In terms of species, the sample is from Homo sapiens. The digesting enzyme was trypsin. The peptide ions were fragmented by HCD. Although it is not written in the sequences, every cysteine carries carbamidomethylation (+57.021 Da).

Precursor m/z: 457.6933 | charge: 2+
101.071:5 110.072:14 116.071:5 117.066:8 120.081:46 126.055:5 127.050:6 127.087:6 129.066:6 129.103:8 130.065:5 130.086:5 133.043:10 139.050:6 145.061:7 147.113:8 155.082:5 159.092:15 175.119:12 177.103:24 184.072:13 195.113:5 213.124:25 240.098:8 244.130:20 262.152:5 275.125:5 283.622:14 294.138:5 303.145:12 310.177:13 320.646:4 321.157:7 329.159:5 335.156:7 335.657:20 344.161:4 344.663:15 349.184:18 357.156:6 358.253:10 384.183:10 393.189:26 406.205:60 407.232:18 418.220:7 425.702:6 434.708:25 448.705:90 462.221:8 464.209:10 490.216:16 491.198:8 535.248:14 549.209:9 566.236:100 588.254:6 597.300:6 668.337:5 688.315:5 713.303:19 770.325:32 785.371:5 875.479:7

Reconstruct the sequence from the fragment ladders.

The uncharged mass of the precursor at m/z 457.6933 (2+) is 913.372 Da.

With water plus a proton (19.018) as the starting point, the y ladder from the C-terminus reads:
y1 175.119: +156.101 = R
y2 262.152: +87.033 = S
y3 349.184: +87.032 = S
y4 406.205: +57.021 = G
y5 566.236: +160.031 = C(+57.02)
y6 713.303: +147.067 = F
y7 770.325: +57.022 = G
Last y ion to MH+: 144.05 = a mass that would fit G + S

So far the sequence reads {144.05}GFCGSSR, with masses in place of the unread parts.

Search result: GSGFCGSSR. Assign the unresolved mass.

144.05: GS, 144.053 by calculation
Total: 913.371 Da calculated, 913.372 Da from the precursor.

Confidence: confident, 99%
Peak annotations:
  175.119 y1+
  262.152 y2+
  349.184 y3+
  406.205 y4+
  566.236 y5+
  283.622 y5++
  713.303 y6+
  357.156 y6++
  770.325 y7+
  145.061 b2+
  549.209 y5-NH3+
  127.050 b2-H2O+
  184.072 b3-H2O+
  117.066 a2+
  120.081 imm(F)
  133.043 imm(C(cam))